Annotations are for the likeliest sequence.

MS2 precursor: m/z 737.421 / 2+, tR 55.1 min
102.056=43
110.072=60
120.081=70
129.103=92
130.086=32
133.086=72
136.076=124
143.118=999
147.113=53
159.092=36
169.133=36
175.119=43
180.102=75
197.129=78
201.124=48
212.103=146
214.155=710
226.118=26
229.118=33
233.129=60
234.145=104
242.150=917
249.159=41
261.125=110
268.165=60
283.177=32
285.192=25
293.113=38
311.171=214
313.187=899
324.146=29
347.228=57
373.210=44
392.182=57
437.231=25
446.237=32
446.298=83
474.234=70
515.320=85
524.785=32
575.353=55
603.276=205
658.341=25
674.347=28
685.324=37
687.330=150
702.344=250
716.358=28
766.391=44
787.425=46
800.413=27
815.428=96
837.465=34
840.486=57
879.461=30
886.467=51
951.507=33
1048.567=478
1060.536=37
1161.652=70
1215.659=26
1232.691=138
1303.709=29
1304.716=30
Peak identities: 147.11 y1 +K | 234.15 y2 +S | 347.23 y3 +I | 446.30 y4 +V | 837.47 y7 +VYE | 951.51 y8 +N | 1048.57 y9 +P | 524.79 y9^2 | 1161.65 y10 +L | 1232.69 y11 +A | 242.15 b2 +(+57.02)-LA | 313.19 b3 +A | 129.10 y1-H2O | 130.09 y1-NH3 | 1215.66 y11-NH3 | 143.12 a1 | 214.16 a2 | 285.19 a3 | 201.12 internal IS | 212.10 internal PN | 229.12 internal EV | 293.11 internal YE | 311.17 internal PNV | 392.18 internal VYE | 474.23 internal PNVY | 603.28 internal PNVYE | 702.34 internal PNVYEV | 102.06 imm. E | 136.08 imm. Y
First choice: (+57.02)-LAALPNVYEVISK (moderate)
Precursor neutral mass: 1472.827 Da

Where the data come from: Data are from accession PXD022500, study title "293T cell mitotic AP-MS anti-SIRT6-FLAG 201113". The analysed material came from Homo sapiens. Experimental condition: strain: HEK293T; material: cells; treatment: paclitaxel (mitotic arrest); time: mitosis; medium: DMEM with 10% fetal bovine serum; extract: anti-FLAG immunoprecipitation, in-gel digest. Proteins were cut into peptides with trypsin. Fragmentation was carried out by HCD, with Q Exactive HF as the instrument.